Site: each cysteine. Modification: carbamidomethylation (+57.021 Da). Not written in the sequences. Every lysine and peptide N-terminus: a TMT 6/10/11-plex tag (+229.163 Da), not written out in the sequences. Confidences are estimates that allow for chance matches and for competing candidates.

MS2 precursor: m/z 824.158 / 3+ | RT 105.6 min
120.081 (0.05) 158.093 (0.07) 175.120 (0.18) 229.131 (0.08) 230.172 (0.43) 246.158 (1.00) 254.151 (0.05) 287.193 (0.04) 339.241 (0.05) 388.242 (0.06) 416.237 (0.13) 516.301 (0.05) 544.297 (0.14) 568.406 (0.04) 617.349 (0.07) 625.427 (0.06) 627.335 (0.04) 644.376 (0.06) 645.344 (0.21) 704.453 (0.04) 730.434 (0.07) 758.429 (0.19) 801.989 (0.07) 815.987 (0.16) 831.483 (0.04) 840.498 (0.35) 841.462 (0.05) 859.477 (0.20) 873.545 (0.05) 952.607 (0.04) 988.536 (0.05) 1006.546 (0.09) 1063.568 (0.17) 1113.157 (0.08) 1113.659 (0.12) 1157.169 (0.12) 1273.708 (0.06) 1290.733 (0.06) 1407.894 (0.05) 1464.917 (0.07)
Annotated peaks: 120.081 [imm F], 158.093 [y(1)-NH3], 175.120 [y(1)], 229.131 [y(2)-NH3], 230.172 [tag ion], 246.158 [y(2)], 254.151 [internal-PVG], 287.193 [b(1)], 388.242 [a(2)], 416.237 [b(2)], 516.301 [a(3)], 544.297 [b(3)], 568.406 [internal-PLK], 617.349 [a(4)], 625.427 [internal-GPLK], 627.335 [b(4)-H2O], 644.376 [y(6)], 645.344 [b(4)], 704.453 [y(11)²⁺], 730.434 [a(5)], 758.429 [b(5)], 815.987 [b(11)²⁺], 831.483 [a(6)], 840.498 [y(8)], 841.462 [b(6)-H2O], 859.477 [b(6)], 988.536 [b(7)-H2O], 1006.546 [b(7)], 1063.568 [b(8)], 1113.157 [b(17)²⁺], 1113.659 [b(17)²⁺ 13C], 1273.708 [b(10)], 1407.894 [y(11)], 1464.917 [y(12)]
Leading candidate: GEQTLTFGPLKPVGLIDAR
Posterior probability: 99%
Mods: only the fixed ones
Elemental formula: C107[13C]8H190N26[15N]2O31
Monoisotopic mass: 2469.4361 Da
Explained intensity: 92%
Bond coverage: 13 of 18
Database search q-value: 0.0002
Organism: Desulfitobacterium hafniense

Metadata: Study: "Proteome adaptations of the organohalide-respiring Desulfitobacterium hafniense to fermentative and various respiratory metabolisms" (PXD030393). Sample source (organism): Desulfitobacterium hafniense DCB-2. Recorded for this sample: strain: DCB-2; material: cells; extract: OFF-Gel peptide fraction; fraction: 07. Digested with trypsin. Mass spectrometer: Orbitrap Fusion Lumos. Fragmentation method: HCD.